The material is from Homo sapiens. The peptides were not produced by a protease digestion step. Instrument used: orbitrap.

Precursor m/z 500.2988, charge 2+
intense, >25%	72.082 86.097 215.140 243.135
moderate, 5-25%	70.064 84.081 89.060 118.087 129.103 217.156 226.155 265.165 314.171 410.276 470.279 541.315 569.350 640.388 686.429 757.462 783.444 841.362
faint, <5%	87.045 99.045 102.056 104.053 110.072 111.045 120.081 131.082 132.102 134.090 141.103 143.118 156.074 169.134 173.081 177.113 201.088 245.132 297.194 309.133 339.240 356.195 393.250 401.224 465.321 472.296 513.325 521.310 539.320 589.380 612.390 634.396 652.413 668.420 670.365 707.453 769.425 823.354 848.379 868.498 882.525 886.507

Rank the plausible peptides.
IEAPKLMVV
Reliability: 99%

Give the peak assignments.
[(70.064, "P immonium"), (72.082, "V immonium"), (84.081, "K-NH3 immonium"), (86.097, "L/I immonium"), (102.056, "E immonium"), (104.053, "M immonium"), (118.087, "y1"), (201.088, "internal-EA"), (215.140, "a2"), (217.156, "y2"), (226.155, "internal-PK"), (243.135, "b2"), (245.132, "internal-LM"), (297.194, "internal-APK"), (314.171, "b3"), (339.240, "internal-PKL"), (410.276, "internal-APKL"), (470.279, "internal-PKLM"), (472.296, "internal-KLMV"), (521.310, "b5-H2O"), (539.320, "b5"), (569.350, "internal-PKLMV"), (589.380, "y5"), (634.396, "b6-H2O"), (652.413, "b6"), (686.429, "y6"), (757.462, "y7"), (783.444, "b7"), (868.498, "y8-H2O"), (882.525, "b8"), (886.507, "y8")]